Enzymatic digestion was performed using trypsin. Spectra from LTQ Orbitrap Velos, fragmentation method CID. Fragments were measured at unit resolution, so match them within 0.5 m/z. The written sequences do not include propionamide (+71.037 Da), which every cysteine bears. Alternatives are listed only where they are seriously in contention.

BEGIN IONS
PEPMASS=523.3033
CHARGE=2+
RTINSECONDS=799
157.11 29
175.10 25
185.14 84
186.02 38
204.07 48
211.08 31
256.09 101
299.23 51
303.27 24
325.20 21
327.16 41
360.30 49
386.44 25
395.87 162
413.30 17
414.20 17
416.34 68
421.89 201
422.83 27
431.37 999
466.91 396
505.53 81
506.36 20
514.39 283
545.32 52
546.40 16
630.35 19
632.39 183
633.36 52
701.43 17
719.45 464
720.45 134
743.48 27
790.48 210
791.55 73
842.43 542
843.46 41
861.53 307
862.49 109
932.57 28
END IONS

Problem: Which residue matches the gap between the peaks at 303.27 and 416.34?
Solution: The difference is 113.07, which corresponds to leucine or isoleucine (L/I), residue mass 113.08.

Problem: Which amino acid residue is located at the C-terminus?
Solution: Arginine [R].

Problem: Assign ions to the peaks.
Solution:
y8 2+: 431.37
y6: 719.45
y9 2+: 466.91
y8: 861.53
p-H2O 2+: 514.39
y7: 790.48
y5: 632.39
y7 2+: 395.87
y6 isotope: 720.45
y8 isotope: 862.49
b3: 256.09
b2: 185.14
y7 isotope: 791.55
y3: 416.34
y5 isotope: 633.36
y4: 545.32
a4: 299.23
y6 2+: 360.30
b4: 327.16
y9: 932.57
b8: 743.48
y1: 175.10
y2: 303.27
b7: 630.35
b5: 414.20
y6-H2O: 701.43
y4 isotope: 546.40

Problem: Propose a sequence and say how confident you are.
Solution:
  LAAASSEIKR (0.99)